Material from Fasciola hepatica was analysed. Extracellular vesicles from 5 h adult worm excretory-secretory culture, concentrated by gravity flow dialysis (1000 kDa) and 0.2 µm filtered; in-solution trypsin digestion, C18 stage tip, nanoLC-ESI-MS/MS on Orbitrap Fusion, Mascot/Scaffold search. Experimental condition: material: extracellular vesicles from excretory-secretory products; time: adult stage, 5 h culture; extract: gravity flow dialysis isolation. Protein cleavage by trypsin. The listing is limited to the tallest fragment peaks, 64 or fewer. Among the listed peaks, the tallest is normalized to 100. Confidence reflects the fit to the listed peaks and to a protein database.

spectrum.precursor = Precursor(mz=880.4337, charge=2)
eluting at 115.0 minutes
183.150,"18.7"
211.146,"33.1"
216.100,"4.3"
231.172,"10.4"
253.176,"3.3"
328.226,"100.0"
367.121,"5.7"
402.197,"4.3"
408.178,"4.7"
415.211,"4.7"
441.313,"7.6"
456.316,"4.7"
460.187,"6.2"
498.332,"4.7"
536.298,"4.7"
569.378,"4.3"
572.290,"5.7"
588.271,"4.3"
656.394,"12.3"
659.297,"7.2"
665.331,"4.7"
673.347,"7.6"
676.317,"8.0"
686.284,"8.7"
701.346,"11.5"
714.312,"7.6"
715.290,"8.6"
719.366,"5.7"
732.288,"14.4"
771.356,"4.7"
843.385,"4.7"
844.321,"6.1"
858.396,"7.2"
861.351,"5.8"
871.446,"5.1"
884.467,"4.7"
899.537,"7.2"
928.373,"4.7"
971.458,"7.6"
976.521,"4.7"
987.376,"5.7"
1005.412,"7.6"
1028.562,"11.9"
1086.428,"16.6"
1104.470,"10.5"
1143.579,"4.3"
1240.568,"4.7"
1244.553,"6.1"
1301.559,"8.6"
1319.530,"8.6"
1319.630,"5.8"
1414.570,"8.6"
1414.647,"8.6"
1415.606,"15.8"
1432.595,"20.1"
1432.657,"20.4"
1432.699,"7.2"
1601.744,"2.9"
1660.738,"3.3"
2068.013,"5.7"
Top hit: GTNEC[Carbamidomethyl]GIESGVSAGLPLV
Est. probability: 90%
Elemental formula: C73H122N20O28S; Calculated monoisotopic mass: 1758.8458 Da; Intensity explained: 62%; Bonds covered: 9 of 17; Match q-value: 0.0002; From protein: Cathepsin B-like cysteine proteinase (D915_005958, A0A4E0S045); Location: 326-343; Protein's organism: Fasciola hepatica; Order taken from the database: G1-I7, S9-G10, L17-V18
Ions assigned:
* 328.23 = y3
* 211.15 = internal-LP
* 1432.66 = b15
* 183.15 = internal-LP-CO
* 1415.61 = b15-NH3
* 732.29 = b7
* 656.39 = y7
* 1028.56 = y11
* 1104.47 = b11
* 231.17 = y2
* 715.29 = b7-NH3
* 1301.56 = b14-H2O
* 1319.53 = b14
* 1414.65 = b15-H2O
* 441.31 = y4
* 1005.41 = b10
* 899.54 = y10
* 460.19 = internal-EC[Carbamidomethyl]GI
* 844.32 = b8-NH3
* 1244.55 = b13-H2O
* 861.35 = b8
* 987.38 = b10-H2O
* 871.45 = precursor-H2O^2
* 498.33 = y5
* 216.10 = internal-TN
* 569.38 = y6